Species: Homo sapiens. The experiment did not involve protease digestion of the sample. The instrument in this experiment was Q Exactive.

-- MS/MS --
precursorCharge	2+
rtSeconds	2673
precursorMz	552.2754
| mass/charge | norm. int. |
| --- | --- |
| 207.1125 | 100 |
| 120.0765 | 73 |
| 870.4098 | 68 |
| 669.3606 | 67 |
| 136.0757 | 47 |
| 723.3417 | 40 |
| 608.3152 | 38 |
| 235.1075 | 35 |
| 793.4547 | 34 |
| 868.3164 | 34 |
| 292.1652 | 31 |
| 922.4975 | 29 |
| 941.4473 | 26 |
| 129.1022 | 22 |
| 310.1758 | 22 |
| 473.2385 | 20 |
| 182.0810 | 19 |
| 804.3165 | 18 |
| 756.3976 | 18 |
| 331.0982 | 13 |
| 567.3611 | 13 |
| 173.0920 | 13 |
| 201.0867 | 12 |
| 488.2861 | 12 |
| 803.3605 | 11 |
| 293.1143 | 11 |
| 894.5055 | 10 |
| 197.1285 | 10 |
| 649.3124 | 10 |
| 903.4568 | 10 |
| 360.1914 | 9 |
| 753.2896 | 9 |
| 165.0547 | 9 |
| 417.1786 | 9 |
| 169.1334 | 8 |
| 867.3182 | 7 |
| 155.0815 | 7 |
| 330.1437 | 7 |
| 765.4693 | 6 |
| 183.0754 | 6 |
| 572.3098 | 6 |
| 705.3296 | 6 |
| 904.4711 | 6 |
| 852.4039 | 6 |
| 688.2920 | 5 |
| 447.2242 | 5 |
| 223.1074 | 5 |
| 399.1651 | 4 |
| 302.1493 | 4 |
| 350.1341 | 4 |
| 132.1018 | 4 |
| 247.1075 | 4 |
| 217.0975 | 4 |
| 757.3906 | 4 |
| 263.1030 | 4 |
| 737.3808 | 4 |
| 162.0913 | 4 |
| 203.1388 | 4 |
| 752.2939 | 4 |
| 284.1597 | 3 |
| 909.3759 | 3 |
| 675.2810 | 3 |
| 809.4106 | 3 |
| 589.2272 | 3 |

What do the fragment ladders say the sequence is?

With m/z 552.2754 and charge 2+, the precursor has a neutral mass of 1102.536 Da.

y ladder as read from the C-terminus, with water plus a proton (19.018) as the base:
y1 182.0810: +163.0632 = Y
y2 310.1758: +128.0948 = K
y3 473.2385: +163.0627 = Y
y4 572.3098: +99.0713 = V
y5 669.3606: +97.0508 = P
y6 756.3976: +87.0370 = S
y7 903.4568: +147.0592 = F
Step from the final y ion to the whole peptide (MH+): 200.09 = a mass that would fit A + E

The steps fix (200.09 Da)FSPVYKY, where a mass stands for residues that they leave open.

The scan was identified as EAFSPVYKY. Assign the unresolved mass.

EA accounts for the 200.09 gap (calc. 200.080).
Peptide mass: 1102.534 Da (calculated).

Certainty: confident
Explained peaks:
mz,ion
669.3606,y5
136.0757,imm. Y
292.1652,y2-H2O
310.1758,y2
473.2385,y3
182.0810,y1
756.3976,y6
173.0920,a2
201.0867,b2
488.2861,int PVYK
903.4568,y7
360.1914,int PVY
417.1786,b4-H2O
330.1437,b3-H2O
183.0754,b2-H2O
572.3098,y4
447.2242,int SPVY
284.1597,int SPV